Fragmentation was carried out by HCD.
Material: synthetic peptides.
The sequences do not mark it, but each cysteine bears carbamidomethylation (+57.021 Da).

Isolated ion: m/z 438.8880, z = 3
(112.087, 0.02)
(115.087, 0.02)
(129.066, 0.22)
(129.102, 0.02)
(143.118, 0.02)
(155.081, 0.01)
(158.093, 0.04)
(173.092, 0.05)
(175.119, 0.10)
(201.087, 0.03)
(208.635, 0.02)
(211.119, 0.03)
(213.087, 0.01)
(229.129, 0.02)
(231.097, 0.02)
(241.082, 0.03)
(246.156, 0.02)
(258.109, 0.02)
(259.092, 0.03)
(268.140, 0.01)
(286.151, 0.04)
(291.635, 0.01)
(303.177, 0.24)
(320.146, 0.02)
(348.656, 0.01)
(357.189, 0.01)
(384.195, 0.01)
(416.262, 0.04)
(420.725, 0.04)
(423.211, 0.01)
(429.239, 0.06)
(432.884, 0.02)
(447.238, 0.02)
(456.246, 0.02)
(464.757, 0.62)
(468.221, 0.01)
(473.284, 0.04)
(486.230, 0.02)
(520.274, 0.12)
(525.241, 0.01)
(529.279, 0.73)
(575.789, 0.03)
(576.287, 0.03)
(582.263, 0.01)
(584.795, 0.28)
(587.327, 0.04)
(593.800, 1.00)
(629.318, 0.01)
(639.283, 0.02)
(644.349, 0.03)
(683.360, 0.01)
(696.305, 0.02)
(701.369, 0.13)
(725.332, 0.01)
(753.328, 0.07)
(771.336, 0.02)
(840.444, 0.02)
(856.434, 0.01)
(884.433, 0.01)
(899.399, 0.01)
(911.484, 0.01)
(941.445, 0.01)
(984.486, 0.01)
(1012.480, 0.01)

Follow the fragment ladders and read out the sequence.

The precursor sits at m/z 438.8880 with charge 3+, so the neutral mass is 1313.642 Da.

y ions, from the C-terminus, starting at water plus a proton (19.018):
y1 175.119: +156.101 = R
y2 246.156: +71.037 = A
y3 303.177: +57.021 = G
y4 416.262: +113.085 = L/I
y5 473.284: +57.022 = G
y? 587.327: +114.043 = a gap consistent with N, or G + G
y? 644.349: +57.022 = G
y? 701.369: +57.020 = G
Gap between the last y ion and the whole peptide (MH+): 613.28 = a stretch that the mass alone does not identify

Here is the b series, read from the N-terminus and starting from a proton (1.007):
b? 129.066: +128.059 = a gap consistent with Q, or A + G
b? 258.109: +129.043 = E
b? 899.399: +641.290 = a stretch that the mass alone does not identify
b? 1012.480: +113.081 = L/I
From the last b ion to the whole peptide (MH+ - H2O): 284.16 = a gap consistent with Q + R

Across the two ladders, b 258.109 to the complement of y 701.369: 356.18 = a stretch that the mass alone does not identify

What the steps support is {128.059}E{356.18}GG{114.043}GLGAR; they leave the rest open. Leu and Ile weigh the same, so both are written L.

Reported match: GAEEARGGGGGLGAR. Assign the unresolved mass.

GA weighs 128.059, for the gap of 128.059.
EAR weighs 356.181, for the gap of 356.18.
GG weighs 114.043, for the gap of 114.043.
Its calculated mass is 1313.644 Da, and the precursor gives 1313.642.

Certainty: 0.99
Fragment matches:
112.087  imm. R-NH3
129.066  b2
158.093  y1-NH3
173.092  int(AE-CO)
175.119  y1
201.087  int(AE)
208.635  y4^2+
229.129  y2-NH3
231.097  int(EE-CO)
241.082  int(EE-H2O)
246.156  y2
258.109  b3
259.092  int(EE)
286.151  y3-NH3
303.177  y3
357.189  int(EAR)
416.262  y4
420.725  y10-NH3^2+
429.239  y10^2+
432.884  precursor-H2O^3+
456.246  y11-NH3^2+
464.757  y11^2+
473.284  y5
486.230  int(EEAR)
520.274  y12-H2O^2+
529.279  y12^2+
584.795  y13-H2O^2+
587.327  y7
593.800  y13^2+
629.318  y14^2+
644.349  y8
701.369  y9
840.444  y10-NH3
899.399  b11
911.484  y11-NH3
984.486  a12
1012.480  b12